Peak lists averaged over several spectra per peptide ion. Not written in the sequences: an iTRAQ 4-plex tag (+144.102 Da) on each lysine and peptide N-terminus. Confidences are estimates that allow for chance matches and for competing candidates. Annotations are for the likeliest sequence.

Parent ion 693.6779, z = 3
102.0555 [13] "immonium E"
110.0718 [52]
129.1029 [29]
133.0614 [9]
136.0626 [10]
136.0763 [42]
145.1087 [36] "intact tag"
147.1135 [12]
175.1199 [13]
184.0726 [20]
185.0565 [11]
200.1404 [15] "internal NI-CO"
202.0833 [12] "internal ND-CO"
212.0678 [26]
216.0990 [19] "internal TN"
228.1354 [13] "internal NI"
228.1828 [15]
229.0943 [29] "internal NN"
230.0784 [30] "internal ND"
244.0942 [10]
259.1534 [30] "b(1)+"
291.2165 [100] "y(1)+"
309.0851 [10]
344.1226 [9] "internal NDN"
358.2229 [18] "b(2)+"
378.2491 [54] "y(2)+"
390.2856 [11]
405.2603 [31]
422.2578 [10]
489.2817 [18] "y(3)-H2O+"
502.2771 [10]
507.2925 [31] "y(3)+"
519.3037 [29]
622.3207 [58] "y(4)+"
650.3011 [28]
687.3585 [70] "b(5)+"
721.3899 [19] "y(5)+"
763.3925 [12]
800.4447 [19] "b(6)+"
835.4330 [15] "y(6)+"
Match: NVTNNINDNTNVDESK
Reliability: confident, 99%
Mods: only the fixed ones
Molecular formula: C78[13C]6H139N25[15N]2O34
Monoisotopic mass: 2078.0120 Da
Bond coverage: 10 of 15
Order not shown by the fragments: T3-N5, N7-T10

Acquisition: Taxon: Plasmodium falciparum. Peptide fragmentation: HCD.